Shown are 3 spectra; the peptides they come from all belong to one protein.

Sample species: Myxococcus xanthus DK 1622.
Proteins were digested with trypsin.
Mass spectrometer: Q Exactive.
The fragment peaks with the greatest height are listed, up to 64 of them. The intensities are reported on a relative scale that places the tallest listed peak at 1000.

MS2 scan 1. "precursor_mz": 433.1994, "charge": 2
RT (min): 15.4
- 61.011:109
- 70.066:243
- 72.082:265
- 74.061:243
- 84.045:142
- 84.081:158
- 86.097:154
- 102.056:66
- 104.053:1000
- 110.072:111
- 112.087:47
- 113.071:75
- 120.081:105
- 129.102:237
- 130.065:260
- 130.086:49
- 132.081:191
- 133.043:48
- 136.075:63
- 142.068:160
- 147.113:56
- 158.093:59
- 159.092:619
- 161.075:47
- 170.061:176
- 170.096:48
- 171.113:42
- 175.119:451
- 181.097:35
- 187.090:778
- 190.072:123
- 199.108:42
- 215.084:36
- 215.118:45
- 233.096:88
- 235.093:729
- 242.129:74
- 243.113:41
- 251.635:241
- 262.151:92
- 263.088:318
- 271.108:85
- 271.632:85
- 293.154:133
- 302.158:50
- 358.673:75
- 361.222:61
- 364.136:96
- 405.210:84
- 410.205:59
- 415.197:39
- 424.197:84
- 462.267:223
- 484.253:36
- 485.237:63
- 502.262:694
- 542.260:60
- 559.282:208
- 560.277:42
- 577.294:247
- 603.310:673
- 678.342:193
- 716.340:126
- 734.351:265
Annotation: 175.119 is y(1) +R, 405.210 is y(3) +TE, 502.262 is y(4) +P, 251.635 is y(4)(2+), 603.310 is y(5) +T, 302.158 is y(5)(2+), 734.351 is y(6) +M, 263.088 is b(2) +MM, 364.136 is b(3) +T, 158.093 is y(1)-NH3, 484.253 is y(4)-H2O, 485.237 is y(4)-NH3, 293.154 is y(5)-H2O(2+), 716.340 is y(6)-H2O, 358.673 is y(6)-H2O(2+), 235.093 is a(2), 424.197 is prec-H2O(2+), 171.113 is internal TP-CO, 181.097 is internal TP-H2O, 199.108 is internal TP, 215.084 is internal MT-H2O, 233.096 is internal MT, 70.066 is imm. P, 74.061 is imm. T, 84.045 is imm. E-H2O, 102.056 is imm. E, 104.053 is imm. M, 112.087 is imm. R-NH3
Likeliest peptide: MMTPTER - 0.99

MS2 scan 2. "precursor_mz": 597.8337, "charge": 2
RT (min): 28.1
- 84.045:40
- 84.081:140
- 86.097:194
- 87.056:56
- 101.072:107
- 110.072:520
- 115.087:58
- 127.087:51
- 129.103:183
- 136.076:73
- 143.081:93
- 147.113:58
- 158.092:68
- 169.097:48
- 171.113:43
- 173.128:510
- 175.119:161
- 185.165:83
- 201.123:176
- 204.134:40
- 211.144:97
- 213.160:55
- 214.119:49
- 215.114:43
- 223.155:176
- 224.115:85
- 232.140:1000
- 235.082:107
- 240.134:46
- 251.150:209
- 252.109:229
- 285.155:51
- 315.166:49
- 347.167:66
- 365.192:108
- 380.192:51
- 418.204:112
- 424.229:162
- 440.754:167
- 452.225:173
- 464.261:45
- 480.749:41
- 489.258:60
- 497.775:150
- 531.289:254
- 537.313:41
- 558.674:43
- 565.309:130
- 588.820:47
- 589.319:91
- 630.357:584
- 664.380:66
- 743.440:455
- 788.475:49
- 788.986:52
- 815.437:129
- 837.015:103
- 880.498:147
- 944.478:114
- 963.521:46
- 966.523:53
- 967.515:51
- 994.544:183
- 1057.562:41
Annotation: 175.119 is y(1) +R, 232.140 is y(2) +G, 347.167 is y(3) +D, 418.204 is y(4) +A, 531.289 is y(5) +L, 630.357 is y(6) +V, 743.440 is y(7) +L, 880.498 is y(8) +H, 440.754 is y(8)(2+), 994.544 is y(9) +N, 497.775 is y(9)(2+), 201.123 is b(2) +TV, 315.166 is b(3) +N, 452.225 is b(4) +H, 565.309 is b(5) +L, 664.380 is b(6) +V, 963.521 is b(9) +LAD, 158.092 is y(1)-NH3, 215.114 is y(2)-NH3, 489.258 is y(9)-NH3(2+), 173.128 is a(2), 424.229 is a(4), 537.313 is a(5), 589.319 is prec-NH3(2+), 185.165 is internal LV-CO, 213.160 is internal LV, 214.119 is internal VN, 223.155 is internal HL-CO, 224.115 is internal NH-CO, 251.150 is internal HL, 252.109 is internal NH, 365.192 is internal NHL, 464.261 is internal VNHL, 86.097 is imm. L/I, 87.056 is imm. N, 110.072 is imm. H
Likeliest peptide: TVNHLVLADGR - 0.99

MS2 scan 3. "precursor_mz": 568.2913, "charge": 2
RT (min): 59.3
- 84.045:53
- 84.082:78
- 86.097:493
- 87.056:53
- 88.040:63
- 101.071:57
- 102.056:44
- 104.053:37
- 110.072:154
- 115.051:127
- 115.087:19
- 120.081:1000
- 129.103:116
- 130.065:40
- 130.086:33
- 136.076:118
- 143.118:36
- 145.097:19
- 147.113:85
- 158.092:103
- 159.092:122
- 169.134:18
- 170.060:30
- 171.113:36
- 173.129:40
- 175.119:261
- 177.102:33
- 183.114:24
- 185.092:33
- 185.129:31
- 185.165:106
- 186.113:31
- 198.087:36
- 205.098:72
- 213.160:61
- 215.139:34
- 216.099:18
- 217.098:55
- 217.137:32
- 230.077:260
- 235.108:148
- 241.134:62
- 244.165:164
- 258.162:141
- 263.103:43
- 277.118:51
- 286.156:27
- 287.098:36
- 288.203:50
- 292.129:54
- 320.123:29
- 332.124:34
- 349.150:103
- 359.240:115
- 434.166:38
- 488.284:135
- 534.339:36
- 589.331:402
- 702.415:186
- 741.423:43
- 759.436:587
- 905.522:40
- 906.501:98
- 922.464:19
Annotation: 175.119 is y(1) +R, 288.203 is y(2) +L, 359.240 is y(3) +A, 488.284 is y(4) +E, 589.331 is y(5) +T, 702.415 is y(6) +L, 759.436 is y(7) +G, 906.501 is y(8) +F, 115.051 is b(2) +GG, 230.077 is b(3) +D, 434.166 is b(5) +FG, 158.092 is y(1)-NH3, 741.423 is y(7)-H2O, 87.056 is a(2), 143.118 is internal GL-CO, 171.113 is internal GL, 177.102 is internal FG-CO, 185.129 is internal AL, 205.098 is internal FG, 215.139 is internal LT, 235.108 is internal DF-CO, 263.103 is internal DF, 320.123 is internal GDF, 84.045 is imm. E-H2O, 86.097 is imm. L/I, 88.040 is imm. D, 102.056 is imm. E, 120.081 is imm. F
Likeliest peptide: GGDFGLTEALR - 0.99

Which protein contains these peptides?
Aromatic amino acid hydroxylase, biopterin-dependent (MXAN_5127, Q1D242).

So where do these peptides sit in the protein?
MMTPTER (2-8), GGDFGLTEALR (300-310), TVNHLVLADGR (313-323).

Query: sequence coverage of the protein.
Together they cover 29 out of 525 residues (6%).